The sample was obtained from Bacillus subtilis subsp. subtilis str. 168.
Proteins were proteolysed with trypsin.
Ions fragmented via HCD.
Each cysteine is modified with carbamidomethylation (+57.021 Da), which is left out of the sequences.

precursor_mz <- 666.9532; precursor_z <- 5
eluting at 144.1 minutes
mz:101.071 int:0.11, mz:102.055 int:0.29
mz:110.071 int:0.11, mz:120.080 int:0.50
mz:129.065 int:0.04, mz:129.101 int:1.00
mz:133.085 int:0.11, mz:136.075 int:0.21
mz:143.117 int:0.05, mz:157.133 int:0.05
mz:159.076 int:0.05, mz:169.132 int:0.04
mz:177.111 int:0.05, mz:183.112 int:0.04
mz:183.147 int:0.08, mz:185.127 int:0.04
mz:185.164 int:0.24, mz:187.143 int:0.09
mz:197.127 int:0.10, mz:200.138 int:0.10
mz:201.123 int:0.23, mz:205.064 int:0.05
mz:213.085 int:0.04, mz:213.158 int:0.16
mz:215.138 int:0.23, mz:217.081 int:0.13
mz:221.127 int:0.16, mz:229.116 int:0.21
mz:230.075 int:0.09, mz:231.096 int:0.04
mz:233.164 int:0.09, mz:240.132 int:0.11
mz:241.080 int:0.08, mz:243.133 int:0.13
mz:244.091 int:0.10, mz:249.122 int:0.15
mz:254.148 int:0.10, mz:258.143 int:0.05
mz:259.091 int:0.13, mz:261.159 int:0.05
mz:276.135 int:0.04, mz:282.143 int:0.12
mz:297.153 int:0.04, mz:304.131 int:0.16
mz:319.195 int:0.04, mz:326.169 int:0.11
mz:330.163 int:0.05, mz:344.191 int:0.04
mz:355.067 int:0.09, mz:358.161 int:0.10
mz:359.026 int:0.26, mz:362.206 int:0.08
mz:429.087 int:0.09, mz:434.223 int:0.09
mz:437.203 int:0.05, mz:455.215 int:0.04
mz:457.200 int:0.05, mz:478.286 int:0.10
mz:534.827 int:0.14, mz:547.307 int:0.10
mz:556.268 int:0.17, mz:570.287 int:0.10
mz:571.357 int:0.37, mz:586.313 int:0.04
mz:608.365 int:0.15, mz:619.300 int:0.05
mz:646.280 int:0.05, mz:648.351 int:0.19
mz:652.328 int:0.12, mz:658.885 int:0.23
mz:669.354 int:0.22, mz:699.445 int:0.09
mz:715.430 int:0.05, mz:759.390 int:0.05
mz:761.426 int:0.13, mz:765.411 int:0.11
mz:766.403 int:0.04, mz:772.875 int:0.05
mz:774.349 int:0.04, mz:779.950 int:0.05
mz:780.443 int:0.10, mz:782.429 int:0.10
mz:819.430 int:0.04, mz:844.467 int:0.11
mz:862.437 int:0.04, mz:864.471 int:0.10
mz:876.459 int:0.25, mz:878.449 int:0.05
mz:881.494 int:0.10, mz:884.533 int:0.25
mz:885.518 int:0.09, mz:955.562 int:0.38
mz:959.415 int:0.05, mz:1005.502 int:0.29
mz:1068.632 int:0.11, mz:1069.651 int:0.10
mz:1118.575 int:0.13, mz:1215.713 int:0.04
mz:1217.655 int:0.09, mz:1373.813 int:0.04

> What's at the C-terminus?
Arginine, i.e. R.

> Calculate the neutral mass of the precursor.
A neutral mass of 3329.730 Da follows from (m/z − 1.00728) × 5.

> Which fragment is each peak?
y5 571.36 | y6 699.45 | y8 884.53 | y9 955.56 | y9++ 478.29 | y9+++ 319.20 | y10 1068.63 | y10++ 534.83 | y11 1215.71 | y11++ 608.37 | y12++ 658.89 | y13++ 715.43 | y14++ 779.95 | y15++ 844.47 | b2 205.06 | b3 304.13 | b7 646.28 | b8 774.35 | b10 959.42 | b16++ 772.88 | b3-CH4SO 240.13 | b4-CH4SO 297.15 | a3 276.14 | int(GDA) 244.09 | int(SAV) 258.14 | int(VEE) 358.16 | int(LTF) 362.21 | imm(Q) 101.07 | imm(E) 102.06 | imm(F) 120.08

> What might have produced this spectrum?
M[+15.9949]GVGDAVQNAKAIDSAVEELTFIAGQKPVVTR
Certainty: 99%

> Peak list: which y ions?
y5, y6, y8, y9, y10, y11, y12, y13, y14 and y15.

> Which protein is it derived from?
Large ribosomal subunit protein uL5 (rplE, P12877), residues 38 to 69.

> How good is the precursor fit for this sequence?
Calculation gives m/z 666.9531, hence an error of +0.2 ppm.

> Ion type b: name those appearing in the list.
b2, b3, b7, b8, b10 and b16.